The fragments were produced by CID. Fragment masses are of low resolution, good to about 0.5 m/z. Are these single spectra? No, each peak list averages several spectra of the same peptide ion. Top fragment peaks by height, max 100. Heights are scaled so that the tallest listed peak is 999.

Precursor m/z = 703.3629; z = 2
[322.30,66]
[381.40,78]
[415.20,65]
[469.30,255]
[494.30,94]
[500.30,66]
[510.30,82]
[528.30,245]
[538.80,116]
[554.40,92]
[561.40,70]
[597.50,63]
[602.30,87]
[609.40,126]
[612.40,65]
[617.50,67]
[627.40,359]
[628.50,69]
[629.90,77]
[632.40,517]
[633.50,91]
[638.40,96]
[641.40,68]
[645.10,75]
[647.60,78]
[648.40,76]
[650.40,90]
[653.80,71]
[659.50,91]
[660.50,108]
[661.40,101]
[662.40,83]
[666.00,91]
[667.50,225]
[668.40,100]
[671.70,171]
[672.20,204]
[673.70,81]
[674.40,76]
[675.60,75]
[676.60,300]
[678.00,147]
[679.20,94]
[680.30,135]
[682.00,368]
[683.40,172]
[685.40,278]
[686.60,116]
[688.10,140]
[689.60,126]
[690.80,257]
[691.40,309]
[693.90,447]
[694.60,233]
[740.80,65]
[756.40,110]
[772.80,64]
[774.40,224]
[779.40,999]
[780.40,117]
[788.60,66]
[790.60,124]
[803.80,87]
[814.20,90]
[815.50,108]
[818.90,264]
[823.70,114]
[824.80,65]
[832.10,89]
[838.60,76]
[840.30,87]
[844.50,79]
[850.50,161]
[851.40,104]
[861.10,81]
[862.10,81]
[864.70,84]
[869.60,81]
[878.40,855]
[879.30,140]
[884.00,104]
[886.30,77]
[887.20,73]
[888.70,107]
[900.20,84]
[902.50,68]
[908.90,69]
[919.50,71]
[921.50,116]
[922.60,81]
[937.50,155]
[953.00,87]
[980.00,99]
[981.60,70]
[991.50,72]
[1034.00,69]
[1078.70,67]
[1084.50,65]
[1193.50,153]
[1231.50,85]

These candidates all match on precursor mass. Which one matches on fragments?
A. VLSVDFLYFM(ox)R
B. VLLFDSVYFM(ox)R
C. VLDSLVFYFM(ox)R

Option C: VLDSLVFYFM(ox)R. Per candidate, the matched b and y ions number 11 for A, 11 for B and 17 for C.

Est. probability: 99%
Annotated peaks:
ion	m/z
y2	322.30
b4	415.20
y3	469.30
a5	500.30
b5-H2O	510.30
b5	528.30
b6-H2O	609.40
b6	627.40
b6 iso1	628.50
y4	632.40
y4 iso1	633.50
y10(2+)	653.80
precursor-H2O(2+)	693.90
b7-H2O	756.40
b7	774.40
y5	779.40
y5 iso1	780.40
y6	878.40
y6 iso1	879.30
b8-H2O	919.50
b8	937.50
y7	991.50
b9	1084.50
y9	1193.50